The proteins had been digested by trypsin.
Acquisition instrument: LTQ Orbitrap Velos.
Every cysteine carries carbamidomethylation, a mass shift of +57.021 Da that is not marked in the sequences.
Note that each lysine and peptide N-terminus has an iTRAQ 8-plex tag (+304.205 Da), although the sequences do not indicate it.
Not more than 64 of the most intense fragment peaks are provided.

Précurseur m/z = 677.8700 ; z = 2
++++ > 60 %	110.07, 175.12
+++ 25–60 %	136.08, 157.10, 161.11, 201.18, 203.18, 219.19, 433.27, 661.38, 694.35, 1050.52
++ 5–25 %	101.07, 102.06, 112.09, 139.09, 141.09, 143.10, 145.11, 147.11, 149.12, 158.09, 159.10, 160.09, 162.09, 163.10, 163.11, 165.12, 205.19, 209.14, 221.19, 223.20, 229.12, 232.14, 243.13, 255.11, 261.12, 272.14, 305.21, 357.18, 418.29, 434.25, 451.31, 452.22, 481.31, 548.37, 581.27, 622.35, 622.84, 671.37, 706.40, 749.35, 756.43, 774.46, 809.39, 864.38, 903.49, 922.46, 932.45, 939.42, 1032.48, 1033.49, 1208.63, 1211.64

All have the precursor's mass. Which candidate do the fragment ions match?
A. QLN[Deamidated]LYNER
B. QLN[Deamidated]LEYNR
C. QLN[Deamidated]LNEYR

Choose B, QLN[Deamidated]LEYNR. Matched b and y ions: 8 for A, 10 for B and 8 for C.

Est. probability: 0.99
Identified fragments:
  175.12 y1 +R
  452.22 y3 +YN
  581.27 y4 +E
  694.35 y5 +L
  809.39 y6 +N[Deamidated]
  922.46 y7 +L
  433.27 b1 +Q
  661.38 b3 +LN[Deamidated]
  774.46 b4 +L
  903.49 b5 +E
  158.09 y1-NH3
  272.14 y2-NH3
  101.07 immonium Q
  102.06 immonium E
  112.09 immonium R-NH3
  136.08 immonium Y